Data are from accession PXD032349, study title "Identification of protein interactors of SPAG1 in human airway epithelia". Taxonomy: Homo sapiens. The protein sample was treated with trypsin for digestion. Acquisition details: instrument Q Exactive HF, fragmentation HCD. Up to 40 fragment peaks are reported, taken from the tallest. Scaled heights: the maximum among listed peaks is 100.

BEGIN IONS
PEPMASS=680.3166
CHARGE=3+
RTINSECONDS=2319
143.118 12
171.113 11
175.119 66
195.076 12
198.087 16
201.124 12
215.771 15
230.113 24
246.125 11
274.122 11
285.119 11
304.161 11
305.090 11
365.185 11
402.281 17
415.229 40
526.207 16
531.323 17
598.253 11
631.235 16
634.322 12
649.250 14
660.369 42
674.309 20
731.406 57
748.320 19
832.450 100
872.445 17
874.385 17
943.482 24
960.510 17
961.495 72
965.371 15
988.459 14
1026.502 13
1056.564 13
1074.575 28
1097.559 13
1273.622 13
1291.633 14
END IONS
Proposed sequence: (ac)-KM(ox)EDSVGC(cam)LETAEEVKR (fairly high)
Modifications: acetylation on the N-terminus, oxidation on M2 and carbamidomethylation on C8; Calculated monoisotopic mass: 2037.9347 Da; Precursor mass error: -3.3 ppm; Share of listed intensity explained: 65%; Backbone bonds with an ion: 11 of 16; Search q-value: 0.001; Source protein: Myosin-9 (MYH9, P35579); Residues: 1372-1388; Observed mass: 2037.928 Da
Labelled peaks:
143.118	a1
171.113	b1
175.119	y1
246.125	int. C(cam)L-CO
274.122	int. C(cam)L
402.281	y3
531.323	y4
631.235	b5-H2O
649.250	b5
660.369	y5
731.406	y6
748.320	b6
832.450	y7
943.482	y8-H2O
961.495	y8
965.371	b8
1056.564	y9-H2O
1074.575	y9
1273.622	y11-H2O
1291.633	y11